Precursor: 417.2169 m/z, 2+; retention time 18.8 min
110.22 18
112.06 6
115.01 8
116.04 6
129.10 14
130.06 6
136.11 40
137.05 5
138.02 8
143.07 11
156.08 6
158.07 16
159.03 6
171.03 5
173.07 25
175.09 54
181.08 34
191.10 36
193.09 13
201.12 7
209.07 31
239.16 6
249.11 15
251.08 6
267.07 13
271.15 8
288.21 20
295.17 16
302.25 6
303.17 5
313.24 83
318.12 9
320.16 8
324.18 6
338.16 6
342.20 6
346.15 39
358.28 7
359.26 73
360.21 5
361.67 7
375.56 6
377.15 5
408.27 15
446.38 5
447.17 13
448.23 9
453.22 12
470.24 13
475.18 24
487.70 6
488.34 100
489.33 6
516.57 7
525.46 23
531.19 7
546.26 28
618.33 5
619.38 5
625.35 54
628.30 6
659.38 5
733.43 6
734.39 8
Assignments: [(488.34, "y4"), (313.24, "y5^2+"), (359.26, "y3"), (625.35, "y5"), (175.09, "y1"), (346.15, "b3"), (191.10, "b2-H2O"), (181.08, "a2"), (209.07, "b2"), (546.26, "b5"), (475.18, "b4"), (288.21, "y2"), (110.22, "imm. H"), (158.07, "y1-NH3"), (408.27, "precursor-H2O^2+"), (447.17, "a4"), (470.24, "y4-H2O"), (318.12, "a3"), (271.15, "y2-NH3"), (361.67, "y6^2+"), (342.20, "y3-NH3"), (489.33, "y4 13C"), (112.06, "b1"), (659.38, "b6"), (360.21, "y3 13C")]
Candidates: {"(-17.03)-QPHEAIR": "99%"}
Mods: cyclisation to pyroglutamate on the N-terminus
Precursor mass error: +0.1 ppm
Intensity explained: 66%
Bond coverage: 6 of 6
Measured neutral mass: 832.419 Da

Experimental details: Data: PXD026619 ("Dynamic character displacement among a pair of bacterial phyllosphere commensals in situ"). Species listed for the study: Rhizobium sp. Leaf68 and Sphingomonas sp. Leaf257. Digest: trypsin. Instrument: Orbitrap Fusion, HCD. The fragment scans are low resolution (about ±0.5 m/z).